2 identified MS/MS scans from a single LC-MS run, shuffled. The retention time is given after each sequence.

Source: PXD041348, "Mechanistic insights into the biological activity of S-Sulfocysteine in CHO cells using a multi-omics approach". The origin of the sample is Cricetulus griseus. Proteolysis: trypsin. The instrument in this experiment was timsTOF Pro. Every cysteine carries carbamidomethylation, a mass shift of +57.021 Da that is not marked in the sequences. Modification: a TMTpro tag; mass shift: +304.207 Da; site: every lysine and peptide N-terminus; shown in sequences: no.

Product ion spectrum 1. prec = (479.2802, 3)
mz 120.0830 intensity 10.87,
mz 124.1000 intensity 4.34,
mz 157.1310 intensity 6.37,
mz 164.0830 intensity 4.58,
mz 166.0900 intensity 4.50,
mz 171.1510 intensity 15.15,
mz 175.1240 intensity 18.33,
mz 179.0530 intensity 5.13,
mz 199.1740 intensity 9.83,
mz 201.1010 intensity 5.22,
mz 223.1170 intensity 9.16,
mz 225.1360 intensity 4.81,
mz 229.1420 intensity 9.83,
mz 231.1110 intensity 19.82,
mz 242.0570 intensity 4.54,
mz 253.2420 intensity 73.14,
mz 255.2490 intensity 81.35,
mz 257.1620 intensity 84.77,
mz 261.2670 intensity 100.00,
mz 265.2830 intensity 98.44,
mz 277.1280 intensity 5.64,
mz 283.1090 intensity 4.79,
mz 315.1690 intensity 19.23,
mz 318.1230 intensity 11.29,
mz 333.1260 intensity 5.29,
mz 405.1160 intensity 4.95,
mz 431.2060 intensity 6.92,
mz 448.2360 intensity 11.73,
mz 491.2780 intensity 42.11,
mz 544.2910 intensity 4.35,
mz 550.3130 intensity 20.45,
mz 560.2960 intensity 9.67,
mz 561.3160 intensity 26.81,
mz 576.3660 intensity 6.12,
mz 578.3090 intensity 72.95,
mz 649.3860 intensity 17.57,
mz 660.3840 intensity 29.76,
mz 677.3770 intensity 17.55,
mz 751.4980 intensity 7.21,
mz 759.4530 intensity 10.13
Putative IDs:
* ADSVVVLLCR, 99%
Explained peaks: 578.3090 (b3), 491.2780 (b2), 660.3840 (y5), 561.3160 (y4), 550.3130 (a3), 649.3860 (a4), 677.3770 (b4), 448.2360 (y3), 318.1230 (y2-NH3), 759.4530 (y6), 560.2960 (b3-H2O), 431.2060 (y3-NH3), 544.2910 (y4-NH3)
RT: 120.8 min

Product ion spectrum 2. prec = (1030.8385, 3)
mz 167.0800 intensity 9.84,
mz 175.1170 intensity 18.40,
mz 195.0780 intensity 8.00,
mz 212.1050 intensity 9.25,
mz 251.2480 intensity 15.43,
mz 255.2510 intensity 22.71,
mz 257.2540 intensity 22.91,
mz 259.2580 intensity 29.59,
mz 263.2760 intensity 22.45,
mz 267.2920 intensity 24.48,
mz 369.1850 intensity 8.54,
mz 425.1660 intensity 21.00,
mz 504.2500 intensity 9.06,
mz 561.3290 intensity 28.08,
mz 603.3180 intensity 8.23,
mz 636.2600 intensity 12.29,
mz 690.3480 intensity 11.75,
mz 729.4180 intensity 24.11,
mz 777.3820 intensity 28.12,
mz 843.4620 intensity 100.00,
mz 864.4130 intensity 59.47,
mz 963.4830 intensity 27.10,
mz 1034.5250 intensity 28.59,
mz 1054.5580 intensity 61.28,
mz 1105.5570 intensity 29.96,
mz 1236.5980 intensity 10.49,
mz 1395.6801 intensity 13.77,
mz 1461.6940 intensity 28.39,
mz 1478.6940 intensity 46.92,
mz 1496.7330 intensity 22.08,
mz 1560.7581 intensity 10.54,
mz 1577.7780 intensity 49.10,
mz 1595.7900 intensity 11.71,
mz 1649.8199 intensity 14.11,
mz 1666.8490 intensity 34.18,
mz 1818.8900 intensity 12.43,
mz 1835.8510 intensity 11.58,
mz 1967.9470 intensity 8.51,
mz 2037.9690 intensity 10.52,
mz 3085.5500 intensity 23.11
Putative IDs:
* QQPANPNPDETVASTMAAVSSSVGSGQR, 99%
Explained peaks: 843.4620 (b5), 1054.5580 (b7), 864.4130 (y9), 1577.7780 (b12-H2O), 1105.5570 (y12), 1034.5250 (y11), 777.3820 (y8), 561.3290 (b2), 963.4830 (y10), 729.4180 (b4), 1496.7330 (b11), 175.1170 (y1), 1649.8199 (b13-NH3), 1395.6801 (b10), 690.3480 (y7), 1595.7900 (b12), 1236.5980 (y13), 504.2500 (y5), 1967.9470 (b16-H2O), 603.3180 (y6)
RT: 125.1 min